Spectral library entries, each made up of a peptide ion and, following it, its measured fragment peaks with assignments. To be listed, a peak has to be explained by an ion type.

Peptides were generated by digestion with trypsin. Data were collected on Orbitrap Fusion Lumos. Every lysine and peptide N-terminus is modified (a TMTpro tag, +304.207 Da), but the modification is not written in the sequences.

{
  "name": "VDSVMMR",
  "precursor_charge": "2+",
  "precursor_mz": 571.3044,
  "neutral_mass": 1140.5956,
  "msms": {"836.450": [27, "b(5)"], "738.329": [8, "y(6)"], "721.296": [7, "y(6)-NH3"], "705.409": [38, "b(4)"], "687.399": [5, "b(4)-H2O"], "677.412": [9, "a(4)"], "623.299": [100, "y(5)"], "606.341": [23, "b(3)"], "605.289": [4, "y(5)-H2O"], "519.311": [17, "b(2)"], "437.199": [8, "y(3)"], "420.173": [14, "y(3)-NH3"], "404.282": [13, "b(1)"], "376.288": [6, "a(1)"], "318.149": [4, "internal SVM"], "306.159": [6, "y(2)"], "305.214": [19, "whole tag"], "302.134": [4, "internal DSV"], "289.132": [15, "y(2)-NH3"], "175.119": [46, "y(1)"]}
}
Certainty: secure

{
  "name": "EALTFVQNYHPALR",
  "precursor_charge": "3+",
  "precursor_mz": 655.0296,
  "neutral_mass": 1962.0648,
  "msms": {"1244.656": [8, "y(10)"], "1097.592": [13, "y(9)"], "998.516": [36, "y(8)"], "981.491": [18, "y(8)-NH3"], "965.568": [18, "b(6)"], "870.456": [33, "y(7)"], "866.495": [40, "b(5)"], "848.485": [19, "b(5)-H2O"], "838.500": [7, "a(5)"], "756.416": [25, "y(6)"], "719.426": [68, "b(4)"], "701.415": [40, "b(4)-H2O"], "618.378": [53, "b(3)"], "593.350": [33, "y(5)"], "505.294": [38, "b(2)"], "456.292": [92, "y(4)"], "439.265": [12, "y(4)-NH3"], "434.257": [16, "b(1)"], "406.262": [16, "a(1)"], "305.215": [13, "whole tag"], "175.119": [26, "y(1)"], "120.081": [100, "immonium F"], "110.071": [36, "immonium H"]}
}
Certainty: secure

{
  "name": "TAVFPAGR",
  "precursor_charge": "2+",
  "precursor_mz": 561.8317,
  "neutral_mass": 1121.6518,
  "msms": {"891.529": [9, "b(6)"], "723.435": [100, "b(4)"], "717.403": [30, "y(7)"], "695.440": [18, "a(4)"], "646.366": [19, "y(6)"], "576.367": [86, "b(3)"], "552.827": [19, "prec-H2O++"], "548.370": [9, "a(3)"], "547.297": [33, "y(5)"], "530.271": [22, "y(5)-NH3"], "477.298": [56, "b(2)"], "406.262": [26, "b(1)"], "400.229": [59, "y(4)"], "383.203": [63, "y(4)-NH3"], "378.268": [10, "a(1)"], "305.214": [14, "whole tag"], "286.151": [7, "y(3)-NH3"], "226.118": [10, "internal PAG"], "215.113": [11, "y(2)-NH3"], "175.119": [43, "y(1)"]}
}
Certainty: secure

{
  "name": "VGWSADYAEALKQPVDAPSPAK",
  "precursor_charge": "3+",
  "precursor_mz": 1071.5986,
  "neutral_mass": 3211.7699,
  "msms": {"1467.743": [21, "b(11)"], "1405.240": [12, "y(21)++"], "1354.655": [24, "b(10)"], "1313.730": [7, "y(10)"], "1296.724": [20, "y(10)-NH3"], "1295.733": [9, "y(10)-H2O"], "1283.623": [19, "b(9)"], "1205.647": [28, "b(17)++"], "1185.679": [65, "y(9)"], "1170.627": [41, "b(16)++ isotope"], "1170.132": [26, "b(16)++"], "1154.579": [20, "b(8)"], "1083.546": [19, "b(7)"], "1014.557": [76, "b(13)++"], "989.555": [22, "y(7)"], "950.525": [55, "b(12)++"], "920.481": [44, "b(6)"], "874.530": [86, "y(6)"], "873.526": [16, "y(11)++"], "803.494": [100, "y(5)"], "706.444": [11, "y(4)"], "647.381": [16, "b(3)"], "619.410": [98, "y(3)"], "561.370": [7, "internal KQ"], "461.304": [23, "b(2)"], "451.320": [43, "y(1)"], "404.282": [53, "b(1)"], "376.289": [15, "a(1)"], "305.215": [20, "whole tag"]}
}
Certainty: secure

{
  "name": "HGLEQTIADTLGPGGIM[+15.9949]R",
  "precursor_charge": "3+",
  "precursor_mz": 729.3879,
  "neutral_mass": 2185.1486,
  "msms": {"1152.636": [5, "y(12)-CH4SO"], "1103.549": [10, "y(11)"], "1039.550": [19, "y(11)-CH4SO"], "1032.513": [6, "y(10)"], "968.518": [13, "y(10)-CH4SO"], "917.485": [6, "y(9)"], "869.472": [8, "b(5)"], "816.437": [6, "y(8)"], "752.445": [10, "y(8)-CH4SO"], "741.419": [23, "b(4)"], "703.354": [23, "y(7)"], "676.857": [6, "b(10)-H2O++"], "646.331": [12, "y(6)"], "639.355": [33, "y(7)-CH4SO"], "635.338": [7, "b(9)++"], "612.378": [17, "b(3)"], "584.382": [5, "a(3)"], "582.334": [16, "y(6)-CH4SO"], "577.827": [7, "b(8)++"], "542.310": [5, "b(7)++"], "533.303": [11, "b(7)-H2O++"], "499.293": [15, "b(2)"], "485.766": [33, "b(6)++"], "476.761": [100, "b(6)-H2O++"], "442.273": [11, "b(1)"], "371.214": [23, "b(4)++"], "323.669": [7, "y(6)++"], "306.692": [5, "b(3)++"], "305.214": [5, "whole tag"], "250.151": [9, "b(2)++"]}
}
Certainty: probable

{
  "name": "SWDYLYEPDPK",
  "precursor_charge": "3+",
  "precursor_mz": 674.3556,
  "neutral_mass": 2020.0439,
  "msms": {"969.499": [40, "b(5)"], "856.415": [49, "b(4)"], "828.421": [7, "a(4)"], "760.451": [20, "y(4)"], "693.352": [53, "b(3)"], "663.398": [6, "y(3)"], "578.328": [4, "b(2)"], "548.372": [100, "y(2)"], "451.319": [26, "y(1)"], "392.244": [4, "b(1)"], "332.204": [5, "y(3)++"], "305.215": [6, "whole tag"], "293.113": [7, "internal YE"], "274.689": [26, "y(2)++"], "265.119": [4, "internal YE-CO"], "213.086": [8, "internal PD"], "185.092": [7, "internal PD-CO"], "136.075": [34, "immonium Y"]}
}
Certainty: secure